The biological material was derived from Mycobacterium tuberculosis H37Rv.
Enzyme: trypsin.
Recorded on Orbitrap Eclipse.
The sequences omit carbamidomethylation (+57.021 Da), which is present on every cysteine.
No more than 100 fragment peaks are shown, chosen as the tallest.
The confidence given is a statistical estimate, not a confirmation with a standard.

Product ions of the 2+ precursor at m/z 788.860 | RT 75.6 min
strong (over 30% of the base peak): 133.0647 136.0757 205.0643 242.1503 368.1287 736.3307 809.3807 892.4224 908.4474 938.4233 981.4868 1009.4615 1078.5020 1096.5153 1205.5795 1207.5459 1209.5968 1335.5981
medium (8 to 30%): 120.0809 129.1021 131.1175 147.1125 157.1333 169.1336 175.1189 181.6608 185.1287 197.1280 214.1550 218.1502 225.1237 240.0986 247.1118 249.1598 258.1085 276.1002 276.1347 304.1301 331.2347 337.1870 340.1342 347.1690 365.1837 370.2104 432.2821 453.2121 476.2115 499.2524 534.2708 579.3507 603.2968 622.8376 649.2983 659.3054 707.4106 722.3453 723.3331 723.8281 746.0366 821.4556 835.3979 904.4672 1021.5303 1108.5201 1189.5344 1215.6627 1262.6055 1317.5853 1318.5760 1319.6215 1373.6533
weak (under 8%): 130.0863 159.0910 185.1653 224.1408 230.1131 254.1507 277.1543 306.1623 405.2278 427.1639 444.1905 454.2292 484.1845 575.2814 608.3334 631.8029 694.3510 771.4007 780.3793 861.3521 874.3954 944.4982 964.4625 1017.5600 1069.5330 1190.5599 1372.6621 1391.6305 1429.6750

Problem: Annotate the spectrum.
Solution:
147.11  y1+ +K
218.15  y2+ +A
331.23  y3+ +L
432.28  y4+ +T
579.35  y5+ +F
707.41  y6+ +Q
821.46  y7+ +N
981.49  y8+ +C
1096.52  y9+ +D
1209.60  y10+ +I
1372.66  y11+ +Y
1429.68  y12+ +G
205.06  b2+ +M[Oxidation]G
368.13  b3+ +Y
129.10  y1-H2O+
130.09  y1-NH3+
964.46  y8-NH3+
1078.50  y9-H2O+
304.13  b3-CH4SO+
340.13  a3+
120.08  imm(F)
136.08  imm(Y)

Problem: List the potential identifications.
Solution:
1. M[Oxidation]GYIDCNQFTLAK 0.99

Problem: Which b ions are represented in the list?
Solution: b2 and b3.

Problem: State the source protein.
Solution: Methoxy mycolic acid synthase MmaA3 (mmaA3, P0CH91), residues 281 to 293.